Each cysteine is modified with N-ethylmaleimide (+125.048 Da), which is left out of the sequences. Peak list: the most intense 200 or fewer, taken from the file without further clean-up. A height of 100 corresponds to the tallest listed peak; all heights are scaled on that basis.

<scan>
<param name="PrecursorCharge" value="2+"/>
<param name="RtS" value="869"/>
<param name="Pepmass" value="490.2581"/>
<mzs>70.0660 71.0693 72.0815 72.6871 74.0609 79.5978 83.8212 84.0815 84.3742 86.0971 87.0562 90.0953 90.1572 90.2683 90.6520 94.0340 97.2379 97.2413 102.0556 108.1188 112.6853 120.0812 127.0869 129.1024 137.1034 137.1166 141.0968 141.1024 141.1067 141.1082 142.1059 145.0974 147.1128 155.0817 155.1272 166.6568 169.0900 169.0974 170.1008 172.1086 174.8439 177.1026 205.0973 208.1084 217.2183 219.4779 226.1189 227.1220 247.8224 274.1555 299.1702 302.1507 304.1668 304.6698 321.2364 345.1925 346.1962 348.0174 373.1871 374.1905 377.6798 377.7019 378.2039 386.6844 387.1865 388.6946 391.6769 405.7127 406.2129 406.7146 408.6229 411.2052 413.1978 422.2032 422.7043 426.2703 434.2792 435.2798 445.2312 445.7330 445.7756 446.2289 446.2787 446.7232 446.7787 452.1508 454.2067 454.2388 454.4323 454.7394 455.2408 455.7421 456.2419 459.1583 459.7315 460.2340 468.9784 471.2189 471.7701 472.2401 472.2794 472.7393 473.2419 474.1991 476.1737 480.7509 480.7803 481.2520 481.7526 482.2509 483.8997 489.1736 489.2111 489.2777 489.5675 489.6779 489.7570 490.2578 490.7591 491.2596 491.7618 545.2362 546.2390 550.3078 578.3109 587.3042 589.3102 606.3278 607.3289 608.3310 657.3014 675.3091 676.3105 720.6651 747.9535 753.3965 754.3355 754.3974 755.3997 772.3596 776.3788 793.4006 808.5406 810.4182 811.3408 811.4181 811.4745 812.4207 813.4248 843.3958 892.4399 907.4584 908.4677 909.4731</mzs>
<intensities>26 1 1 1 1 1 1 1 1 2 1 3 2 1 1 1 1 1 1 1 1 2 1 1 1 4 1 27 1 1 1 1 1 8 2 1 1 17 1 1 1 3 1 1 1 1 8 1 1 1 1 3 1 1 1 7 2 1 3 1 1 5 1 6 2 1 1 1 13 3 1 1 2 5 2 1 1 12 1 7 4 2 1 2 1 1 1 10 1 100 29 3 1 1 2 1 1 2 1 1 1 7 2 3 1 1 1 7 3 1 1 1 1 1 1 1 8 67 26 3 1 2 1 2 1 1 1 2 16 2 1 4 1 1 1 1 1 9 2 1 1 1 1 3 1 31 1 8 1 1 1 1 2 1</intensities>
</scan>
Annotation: 155.1272 y1, 321.2364 y2, 435.2798 y3, 550.3078 y4, 607.3289 y5, 304.1668 y5^2, 754.3974 y6, 377.7019 y6^2, 811.4181 y7, 406.2129 y7^2, 908.4677 y8, 454.7394 y8^2, 169.0974 b2, 226.1189 b3, 373.1871 b4, 545.2362 b6, 413.1978 b8^2, 137.1166 y1-H2O, 793.4006 y7-H2O, 445.7330 y8-H2O^2, 446.2289 y8-NH3^2, 208.1084 b3-H2O, 141.1024 a2, 345.1925 a4, 481.2520 p-H2O^2, 490.2578 p^2, 127.0869 internal PG-CO, 155.0817 internal PG, 177.1026 internal GF-CO, 205.0973 internal GF, 302.1507 internal PGF, 474.1991 internal PGFGD, 70.0660 immonium P, 87.0562 immonium N, 120.0812 immonium F, 71.0693 immonium P M+1, 142.1059 a2 M+1, 170.1008 b2 M+1, 227.1220 b3 M+1, 346.1962 a4 M+1, 374.1905 b4 M+1, 378.2039 y6^2 M+1, 406.7146 y7^2 M+1, 455.2408 y8^2 M+1, 455.7421 y8^2 M+2, 456.2419 y8^2 M+3, 481.7526 p-H2O^2 M+1, 482.2509 p-H2O^2 M+2, 490.7591 p^2 M+1, 491.2596 p^2 M+2, 491.7618 p^2 M+3, 546.2390 b6 M+1, 608.3310 y5 M+1, 755.3997 y6 M+1, 812.4207 y7 M+1, 813.4248 y7 M+2, 909.4731 y8 M+1
Leading candidate: APGFGDNR(+10.01)K(+8.01)
Confidence: very high
Close rivals: none
Modifications: a heavy SILAC label on R8 and a heavy SILAC label on K9 | Chemical formula: C29[13C]12H64N8[15N]6O13 | Cleavages seen: 8 of 8 | Measured neutral mass: 978.502 Da | Residues the ladder does not order: none

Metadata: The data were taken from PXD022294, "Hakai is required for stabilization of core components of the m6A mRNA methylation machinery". The analysed material came from Drosophila melanogaster. Experimental condition: strain: S2R+; material: cells; silac mix: Hakai knockdown (heavy) vs lacZ control knockdown (light), forward. Enzyme: trypsin. Instrument used: Q Exactive Plus. Fragmentation used: HCD.